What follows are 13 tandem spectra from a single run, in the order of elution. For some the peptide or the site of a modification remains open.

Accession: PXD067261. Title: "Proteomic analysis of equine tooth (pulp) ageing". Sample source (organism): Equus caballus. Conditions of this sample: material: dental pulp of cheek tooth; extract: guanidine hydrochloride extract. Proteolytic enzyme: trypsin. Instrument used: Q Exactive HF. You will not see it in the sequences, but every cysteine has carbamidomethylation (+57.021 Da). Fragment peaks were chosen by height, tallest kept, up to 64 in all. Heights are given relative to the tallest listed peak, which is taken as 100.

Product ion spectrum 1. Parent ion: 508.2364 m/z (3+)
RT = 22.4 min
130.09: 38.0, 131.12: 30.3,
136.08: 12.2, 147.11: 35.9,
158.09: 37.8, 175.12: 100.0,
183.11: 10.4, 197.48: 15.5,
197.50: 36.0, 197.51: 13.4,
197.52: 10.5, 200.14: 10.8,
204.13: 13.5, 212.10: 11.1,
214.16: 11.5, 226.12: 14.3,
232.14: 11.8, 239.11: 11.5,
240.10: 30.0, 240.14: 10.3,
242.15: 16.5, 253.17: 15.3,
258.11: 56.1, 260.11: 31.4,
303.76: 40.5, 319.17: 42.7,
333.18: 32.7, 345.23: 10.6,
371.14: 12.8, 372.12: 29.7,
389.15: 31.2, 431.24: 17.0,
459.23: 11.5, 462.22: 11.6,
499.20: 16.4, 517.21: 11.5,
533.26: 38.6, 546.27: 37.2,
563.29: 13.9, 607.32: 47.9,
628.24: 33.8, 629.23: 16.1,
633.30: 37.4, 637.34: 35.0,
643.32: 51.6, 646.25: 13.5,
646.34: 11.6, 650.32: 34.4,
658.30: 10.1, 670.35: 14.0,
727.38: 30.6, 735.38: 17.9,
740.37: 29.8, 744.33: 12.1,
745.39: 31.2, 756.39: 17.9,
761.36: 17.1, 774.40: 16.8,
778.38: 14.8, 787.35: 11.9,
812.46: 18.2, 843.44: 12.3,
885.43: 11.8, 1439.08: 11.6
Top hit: QEMQEVQSSR(cit)SGR, high
Precursor neutral mass: 1521.687 Da
Order not fixed by the main ion series: Q1-E2, S9-R10
Identified fragments:
175.12  y1
258.11  b2
319.17  y3
158.09  y1-NH3
633.30  y11++
546.27  y5-NH3
650.32  y6
628.24  b5-H2O
260.11  internal-MQ
389.15  b3
240.10  b2-H2O
372.12  b3-NH3
761.36  y7-NH3
499.20  b4-H2O
629.23  b5-NH3
778.38  y7
563.29  y5
646.25  b5
371.14  b3-H2O
232.14  y2
517.21  b4
459.23  y4-NH3

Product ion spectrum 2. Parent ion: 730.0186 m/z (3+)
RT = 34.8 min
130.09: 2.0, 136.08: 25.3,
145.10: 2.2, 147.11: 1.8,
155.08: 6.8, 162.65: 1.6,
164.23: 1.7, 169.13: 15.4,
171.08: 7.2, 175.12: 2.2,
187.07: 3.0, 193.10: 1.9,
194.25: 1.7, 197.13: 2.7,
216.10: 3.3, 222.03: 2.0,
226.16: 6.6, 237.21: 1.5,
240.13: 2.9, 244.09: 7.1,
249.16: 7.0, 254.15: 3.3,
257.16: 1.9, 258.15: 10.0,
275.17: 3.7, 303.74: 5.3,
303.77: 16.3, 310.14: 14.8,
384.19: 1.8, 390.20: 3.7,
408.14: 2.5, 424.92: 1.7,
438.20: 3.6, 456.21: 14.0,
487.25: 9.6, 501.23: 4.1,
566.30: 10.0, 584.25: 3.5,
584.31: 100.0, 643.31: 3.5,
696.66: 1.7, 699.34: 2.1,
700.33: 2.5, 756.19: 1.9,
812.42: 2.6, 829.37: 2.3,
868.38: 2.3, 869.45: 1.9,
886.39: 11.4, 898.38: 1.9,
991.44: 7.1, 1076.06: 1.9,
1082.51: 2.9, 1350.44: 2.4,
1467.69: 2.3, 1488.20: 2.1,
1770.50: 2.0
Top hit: NEKEAAGEGPVLYEDPPDQK isolated at M+2, very high
Precursor neutral mass: 2187.034 Da (M+2 peak)
Order not fixed by the main ion series: N1-E2, K3-E4, P10-V11, Y13-D15
Identified fragments:
584.31  y5
136.08  Y immonium
169.13  internal-PV-CO
310.14  internal-DPP
886.39  b9
566.30  y5-H2O
258.15  y2-NH3
487.25  y4
991.44  y8
244.09  b2
155.08  internal-GP
501.23  b4
275.17  y2
390.20  y3
438.20  internal-PPDQ
643.31  b6
216.10  a2
254.15  internal-GPV
187.07  internal-GE
1082.51  b11
197.13  internal-PV
700.33  b7
408.14  internal-YED
868.38  b9-H2O
829.37  b8
130.09  y1-NH3
257.16  y2-H2O
147.11  y1

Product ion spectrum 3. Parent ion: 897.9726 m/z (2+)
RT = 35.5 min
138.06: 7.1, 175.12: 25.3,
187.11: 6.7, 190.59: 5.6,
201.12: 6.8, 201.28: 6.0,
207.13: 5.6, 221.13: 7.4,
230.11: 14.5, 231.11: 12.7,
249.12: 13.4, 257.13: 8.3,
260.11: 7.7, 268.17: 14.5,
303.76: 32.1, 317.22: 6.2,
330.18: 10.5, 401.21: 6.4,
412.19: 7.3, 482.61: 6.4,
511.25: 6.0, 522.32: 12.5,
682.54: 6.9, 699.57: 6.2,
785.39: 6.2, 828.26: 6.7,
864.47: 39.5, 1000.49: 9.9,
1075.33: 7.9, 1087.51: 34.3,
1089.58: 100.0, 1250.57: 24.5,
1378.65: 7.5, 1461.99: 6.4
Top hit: FTVTQQPQPGSTPLHR isolated at M+1, high
Precursor neutral mass: 1793.931 Da (M+1 peak)
Order not fixed by the main ion series: F1-T2, V3-Q6, P7-Q8, P9-T12, P13-H15
Identified fragments:
1089.58  y10
864.47  y8
175.12  y1
230.11  internal-TQ
249.12  b2
231.11  b2-H2O
522.32  y4
330.18  b3-H2O
257.13  internal-QQ
221.13  a2
201.12  internal-TV
785.39  b7-NH3

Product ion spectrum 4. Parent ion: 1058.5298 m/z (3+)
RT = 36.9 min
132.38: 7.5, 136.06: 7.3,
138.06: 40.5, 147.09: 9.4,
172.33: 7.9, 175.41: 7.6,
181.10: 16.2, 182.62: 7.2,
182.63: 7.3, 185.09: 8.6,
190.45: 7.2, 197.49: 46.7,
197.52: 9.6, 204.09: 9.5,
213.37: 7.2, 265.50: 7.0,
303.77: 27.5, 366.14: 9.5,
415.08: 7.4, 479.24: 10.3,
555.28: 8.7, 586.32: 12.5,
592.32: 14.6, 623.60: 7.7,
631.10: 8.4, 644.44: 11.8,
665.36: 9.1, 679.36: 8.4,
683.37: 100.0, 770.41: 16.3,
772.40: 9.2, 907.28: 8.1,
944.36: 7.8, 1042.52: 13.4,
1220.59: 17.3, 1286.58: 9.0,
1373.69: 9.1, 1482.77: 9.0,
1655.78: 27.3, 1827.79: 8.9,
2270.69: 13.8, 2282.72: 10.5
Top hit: VQNHLSASGPTQPTVPSSVNEGSQSPPGPTSK isolated at M+1, high
Precursor neutral mass: 3172.568 Da (M+1 peak)
Order not fixed by the main ion series: V1-H4, A7-Q12, P13-V15, P16-E21, G22-Q24, P27-K32
Identified fragments:
683.37  y7
1655.78  y17
1220.59  b12
770.41  y8
592.32  b5
1042.52  y11
586.32  y6
479.24  b4
665.36  y7-H2O
679.36  b6

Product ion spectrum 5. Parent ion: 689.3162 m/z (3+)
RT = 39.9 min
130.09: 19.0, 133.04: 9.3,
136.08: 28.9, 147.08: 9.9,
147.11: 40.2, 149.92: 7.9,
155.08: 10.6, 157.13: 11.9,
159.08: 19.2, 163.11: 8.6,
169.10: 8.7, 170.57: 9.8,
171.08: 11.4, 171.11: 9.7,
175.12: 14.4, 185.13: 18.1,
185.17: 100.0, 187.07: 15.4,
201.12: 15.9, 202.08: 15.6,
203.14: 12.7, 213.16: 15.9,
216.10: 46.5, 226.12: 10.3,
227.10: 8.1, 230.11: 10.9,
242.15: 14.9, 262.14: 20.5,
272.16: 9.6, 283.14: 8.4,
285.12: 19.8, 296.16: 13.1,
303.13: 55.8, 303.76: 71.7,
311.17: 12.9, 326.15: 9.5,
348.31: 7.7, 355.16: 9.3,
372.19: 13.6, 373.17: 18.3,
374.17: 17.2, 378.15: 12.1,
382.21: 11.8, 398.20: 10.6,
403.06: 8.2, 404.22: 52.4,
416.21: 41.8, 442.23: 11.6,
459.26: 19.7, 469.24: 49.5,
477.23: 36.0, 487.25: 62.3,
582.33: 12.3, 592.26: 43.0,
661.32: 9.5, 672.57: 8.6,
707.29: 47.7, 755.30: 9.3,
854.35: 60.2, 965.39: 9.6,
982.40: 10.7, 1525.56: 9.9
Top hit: IVNNGHSFNVEFDDSQDK isolated at M+1, moderate; else IVNN(deam)GHSFNVEFDDSQDK, very low
Either deamidation, or the instrument picked a heavier isotope.
Precursor neutral mass: 2064.927 Da (M+1 peak)
Identified fragments under the best match:
185.17  a2
854.35  y7
707.29  y6
592.26  y5
147.11  y1
477.23  y4
262.14  y2
130.09  y1-NH3
373.17  y3-NH3
213.16  b2
372.19  y3-H2O
230.11  y4-H2O++
965.39  y8-H2O

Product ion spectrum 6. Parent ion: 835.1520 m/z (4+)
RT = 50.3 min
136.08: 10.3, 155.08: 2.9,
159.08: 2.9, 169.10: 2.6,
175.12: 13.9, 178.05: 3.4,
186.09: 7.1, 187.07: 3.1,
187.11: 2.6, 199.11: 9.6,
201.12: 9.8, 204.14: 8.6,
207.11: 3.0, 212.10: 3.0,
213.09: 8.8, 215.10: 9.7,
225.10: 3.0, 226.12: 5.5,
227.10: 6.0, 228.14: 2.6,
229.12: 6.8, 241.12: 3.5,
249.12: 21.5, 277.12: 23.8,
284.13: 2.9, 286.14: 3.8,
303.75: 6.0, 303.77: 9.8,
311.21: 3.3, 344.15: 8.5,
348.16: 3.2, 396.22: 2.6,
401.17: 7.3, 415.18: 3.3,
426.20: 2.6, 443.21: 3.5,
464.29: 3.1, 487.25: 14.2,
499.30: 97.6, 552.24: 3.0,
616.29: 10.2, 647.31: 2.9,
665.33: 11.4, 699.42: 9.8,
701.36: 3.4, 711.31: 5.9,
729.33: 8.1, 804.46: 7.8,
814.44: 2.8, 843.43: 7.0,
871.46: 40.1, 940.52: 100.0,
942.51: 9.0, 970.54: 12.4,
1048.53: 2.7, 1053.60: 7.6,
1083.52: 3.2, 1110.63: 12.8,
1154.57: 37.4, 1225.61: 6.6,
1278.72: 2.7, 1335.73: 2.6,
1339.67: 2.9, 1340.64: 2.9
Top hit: FEAGQSHAGVVQYSHNQMQEHVGLSDPNIR isolated at M+2, high
Precursor neutral mass: 3336.579 Da (M+2 peak)
Order not fixed by the main ion series: F1-E2, G4-V11, Q12-H21, S25-D26, P27-I29
Identified fragments:
499.30  y4
871.46  y8
277.12  b2
249.12  a2
175.12  y1
970.54  y9
136.08  Y immonium
701.36  y6
348.16  b3
1083.52  b11
814.44  y7
228.14  internal-AGV

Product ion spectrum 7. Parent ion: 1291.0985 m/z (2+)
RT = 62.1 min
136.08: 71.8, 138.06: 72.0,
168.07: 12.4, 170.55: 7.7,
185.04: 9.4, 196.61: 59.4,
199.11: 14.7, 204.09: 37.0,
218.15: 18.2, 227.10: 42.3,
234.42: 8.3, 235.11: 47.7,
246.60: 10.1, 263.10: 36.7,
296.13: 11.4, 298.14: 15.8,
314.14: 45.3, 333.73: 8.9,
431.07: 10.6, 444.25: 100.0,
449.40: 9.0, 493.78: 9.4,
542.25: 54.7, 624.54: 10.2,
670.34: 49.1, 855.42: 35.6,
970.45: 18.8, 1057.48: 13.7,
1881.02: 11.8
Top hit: DFYPTDIDIEWKSN(deam)GQPEPEAK isolated at M+1, moderate
Precursor neutral mass: 2580.182 Da (M+1 peak)
Identified fragments:
444.25  y4
136.08  Y immonium
542.25  internal-PTDID
670.34  y6
235.11  a2
314.14  internal-PTD
227.10  internal-PE
263.10  b2
855.42  y8
970.45  y9
218.15  y2
298.14  internal-PEA
199.11  internal-PT
1057.48  y10
296.13  internal-PTD-H2O

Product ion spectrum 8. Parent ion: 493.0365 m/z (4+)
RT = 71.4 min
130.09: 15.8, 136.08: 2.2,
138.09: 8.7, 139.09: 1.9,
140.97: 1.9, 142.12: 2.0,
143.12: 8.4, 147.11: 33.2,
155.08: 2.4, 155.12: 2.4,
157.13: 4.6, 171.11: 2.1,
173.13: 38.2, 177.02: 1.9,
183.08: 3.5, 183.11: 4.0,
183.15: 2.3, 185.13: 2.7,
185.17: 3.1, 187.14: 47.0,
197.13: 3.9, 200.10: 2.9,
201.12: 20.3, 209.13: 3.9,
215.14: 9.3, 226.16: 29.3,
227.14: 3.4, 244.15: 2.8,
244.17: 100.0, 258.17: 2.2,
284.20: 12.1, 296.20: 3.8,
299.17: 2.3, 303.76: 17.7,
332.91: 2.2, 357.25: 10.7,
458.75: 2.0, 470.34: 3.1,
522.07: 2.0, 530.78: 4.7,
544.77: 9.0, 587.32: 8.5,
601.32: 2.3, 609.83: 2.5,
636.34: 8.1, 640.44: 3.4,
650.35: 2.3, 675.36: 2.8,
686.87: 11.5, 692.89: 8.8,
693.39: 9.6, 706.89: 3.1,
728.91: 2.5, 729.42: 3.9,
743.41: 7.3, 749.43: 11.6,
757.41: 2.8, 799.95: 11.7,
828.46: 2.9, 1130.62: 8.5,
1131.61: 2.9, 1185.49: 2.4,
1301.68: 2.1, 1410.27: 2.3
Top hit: not identified
Precursor neutral mass: 1968.117 Da

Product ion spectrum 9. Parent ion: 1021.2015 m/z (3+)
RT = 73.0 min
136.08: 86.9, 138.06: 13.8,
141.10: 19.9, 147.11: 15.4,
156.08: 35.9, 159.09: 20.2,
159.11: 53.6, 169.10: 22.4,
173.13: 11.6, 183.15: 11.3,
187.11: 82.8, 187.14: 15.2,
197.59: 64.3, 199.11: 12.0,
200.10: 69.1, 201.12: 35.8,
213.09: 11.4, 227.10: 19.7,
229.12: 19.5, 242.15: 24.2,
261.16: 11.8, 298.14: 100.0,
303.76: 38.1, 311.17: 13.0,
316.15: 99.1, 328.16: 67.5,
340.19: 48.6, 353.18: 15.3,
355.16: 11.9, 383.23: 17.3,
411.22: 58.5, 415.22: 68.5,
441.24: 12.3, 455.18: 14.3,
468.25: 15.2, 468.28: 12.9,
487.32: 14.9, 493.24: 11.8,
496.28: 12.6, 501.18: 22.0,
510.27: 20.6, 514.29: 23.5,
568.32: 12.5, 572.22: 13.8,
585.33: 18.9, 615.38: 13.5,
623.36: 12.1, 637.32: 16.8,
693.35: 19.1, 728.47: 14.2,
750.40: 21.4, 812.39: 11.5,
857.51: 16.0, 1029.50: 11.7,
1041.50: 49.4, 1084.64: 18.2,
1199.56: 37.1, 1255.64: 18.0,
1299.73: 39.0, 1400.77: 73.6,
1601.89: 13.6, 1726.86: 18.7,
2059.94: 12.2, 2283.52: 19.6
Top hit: SVEVVAPELPAEIPSSTVTLPNHPFESTI isolated at M+1, high
Precursor neutral mass: 3060.583 Da (M+1 peak)
Order not fixed by the main ion series: S1-V2, P7-I13, P14-V18, T19-L20, P21-H23, P24-I29
Identified fragments:
298.14  b3-H2O
316.15  b3
187.11  b2
415.22  b4
411.22  internal-APEL
159.11  a2
1041.50  y9
340.19  internal-PEL
514.29  b5
169.10  b2-H2O
693.35  y6
585.33  b6
1726.86  y16
1255.64  y11
637.32  internal-PELPAE
496.28  b5-H2O
812.39  y7-H2O

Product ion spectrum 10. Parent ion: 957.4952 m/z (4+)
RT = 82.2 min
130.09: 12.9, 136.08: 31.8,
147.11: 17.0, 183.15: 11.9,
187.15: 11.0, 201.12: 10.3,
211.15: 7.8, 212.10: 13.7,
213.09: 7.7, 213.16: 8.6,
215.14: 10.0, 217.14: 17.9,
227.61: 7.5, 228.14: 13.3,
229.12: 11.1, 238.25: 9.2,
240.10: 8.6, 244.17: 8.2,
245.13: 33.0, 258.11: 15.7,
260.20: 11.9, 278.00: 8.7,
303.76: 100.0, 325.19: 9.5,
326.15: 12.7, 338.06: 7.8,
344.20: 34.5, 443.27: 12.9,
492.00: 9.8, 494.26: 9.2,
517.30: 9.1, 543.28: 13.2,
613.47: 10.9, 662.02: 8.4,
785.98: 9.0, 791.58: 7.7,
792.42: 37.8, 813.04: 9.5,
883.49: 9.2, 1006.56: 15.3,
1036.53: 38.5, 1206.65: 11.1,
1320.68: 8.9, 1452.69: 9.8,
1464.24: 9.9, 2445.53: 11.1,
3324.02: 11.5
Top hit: MLVVLLQANRDPDAGIDEAQVEQDAQTLFQAGELK isolated at M+1, high
Precursor neutral mass: 3825.952 Da (M+1 peak)
Order not fixed by the main ion series: M1-L2, L5-Q23, D24-Q26, T27-L28, F29-Q30, A31-E33
Identified fragments:
792.42  y7
344.20  b3
245.13  b2
217.14  a2
147.11  y1
258.11  internal-AGE
1006.56  y9
130.09  y1-NH3
443.27  b4
260.20  y2
517.30  y5
1320.68  y12
240.10  internal-AGE-H2O

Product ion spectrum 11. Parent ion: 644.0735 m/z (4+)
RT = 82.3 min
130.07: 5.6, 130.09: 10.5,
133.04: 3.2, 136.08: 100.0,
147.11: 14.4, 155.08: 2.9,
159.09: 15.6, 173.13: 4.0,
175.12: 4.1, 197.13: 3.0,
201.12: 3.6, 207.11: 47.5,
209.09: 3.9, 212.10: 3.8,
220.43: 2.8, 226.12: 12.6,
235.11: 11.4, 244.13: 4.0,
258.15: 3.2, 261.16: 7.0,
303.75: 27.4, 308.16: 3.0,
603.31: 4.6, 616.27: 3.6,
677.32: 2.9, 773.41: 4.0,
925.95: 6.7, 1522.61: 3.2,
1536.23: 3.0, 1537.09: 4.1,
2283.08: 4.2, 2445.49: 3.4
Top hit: AYATGFGDRREEFWLGLDNLNK isolated at M+1, high
Precursor neutral mass: 2572.265 Da (M+1 peak)
Order not fixed by the main ion series: A1-Y2, A3-E12, F13-L15, G16-L17, D18-L20
Identified fragments:
136.08  Y immonium
207.11  a2
159.09  W immonium
147.11  y1
235.11  b2
130.09  y1-NH3
261.16  y2
603.31  y5
244.13  y2-NH3
773.41  y7
677.32  b12++

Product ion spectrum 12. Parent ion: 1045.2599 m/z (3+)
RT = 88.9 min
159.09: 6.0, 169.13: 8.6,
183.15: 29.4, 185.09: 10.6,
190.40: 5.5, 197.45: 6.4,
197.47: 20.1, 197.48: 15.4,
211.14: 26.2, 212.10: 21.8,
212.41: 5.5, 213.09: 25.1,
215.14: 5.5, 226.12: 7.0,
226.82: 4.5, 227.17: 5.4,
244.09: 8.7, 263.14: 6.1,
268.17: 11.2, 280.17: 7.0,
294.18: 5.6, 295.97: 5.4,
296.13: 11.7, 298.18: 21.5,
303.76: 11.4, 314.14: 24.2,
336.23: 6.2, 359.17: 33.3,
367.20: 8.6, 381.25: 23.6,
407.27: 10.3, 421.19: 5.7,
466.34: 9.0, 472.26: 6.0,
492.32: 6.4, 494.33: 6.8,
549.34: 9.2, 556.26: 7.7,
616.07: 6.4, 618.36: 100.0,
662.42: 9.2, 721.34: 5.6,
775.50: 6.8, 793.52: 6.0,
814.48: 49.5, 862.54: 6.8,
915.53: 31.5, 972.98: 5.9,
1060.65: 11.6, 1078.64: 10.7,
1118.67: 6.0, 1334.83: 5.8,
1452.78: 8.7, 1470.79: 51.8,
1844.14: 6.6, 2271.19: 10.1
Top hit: LGPLLSVLSPTPLSSSLPDTLETPVPNFLK isolated at M+1, high
Precursor neutral mass: 3132.758 Da (M+1 peak)
Order not fixed by the main ion series: L1-P3, S6-L8, S9-L17, P18-E22, P24-V25, P26-N27, F28-K30
Identified fragments:
618.36  y5
1470.79  y13
814.48  y7
359.17  internal-PNF
915.53  y8
183.15  internal-PL-CO
211.14  internal-PL
213.09  internal-PD
314.14  internal-PDT
381.25  b4
212.10  internal-PN
298.18  internal-LSP
296.13  internal-PDT-H2O
1060.65  b11-H2O
268.17  b3
185.09  internal-SP
407.27  y3
662.42  b7-H2O
466.34  a5
1452.78  y13-H2O
556.26  internal-PDTLE
280.17  internal-LSP-H2O
862.54  b9-H2O
494.33  b5
793.52  b8
472.26  internal-PNFL
294.18  internal-PVP
215.14  internal-TL
227.17  internal-LL

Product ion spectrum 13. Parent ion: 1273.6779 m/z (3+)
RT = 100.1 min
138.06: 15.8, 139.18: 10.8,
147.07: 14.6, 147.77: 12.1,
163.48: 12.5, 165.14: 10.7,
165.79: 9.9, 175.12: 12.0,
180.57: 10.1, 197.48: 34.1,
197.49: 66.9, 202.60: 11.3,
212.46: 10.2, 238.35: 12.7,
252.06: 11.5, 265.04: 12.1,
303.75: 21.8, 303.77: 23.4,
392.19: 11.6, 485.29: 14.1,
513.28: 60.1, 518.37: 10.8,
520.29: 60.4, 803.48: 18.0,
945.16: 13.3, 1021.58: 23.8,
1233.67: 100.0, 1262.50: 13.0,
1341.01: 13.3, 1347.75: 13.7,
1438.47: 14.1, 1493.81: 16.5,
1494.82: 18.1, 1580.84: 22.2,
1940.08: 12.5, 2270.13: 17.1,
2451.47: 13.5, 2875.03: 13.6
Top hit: REGAVPIGIGIGNADITEMQTISFIPDFAVAIPTFR isolated at M+2, low
Precursor neutral mass: 3818.012 Da (M+2 peak)
Identified fragments:
1233.67  y11
520.29  y4
513.28  b5
1021.58  y9
1580.84  y14
1494.82  y13 isotope
803.48  y7
1493.81  y13
485.29  a5
175.12  y1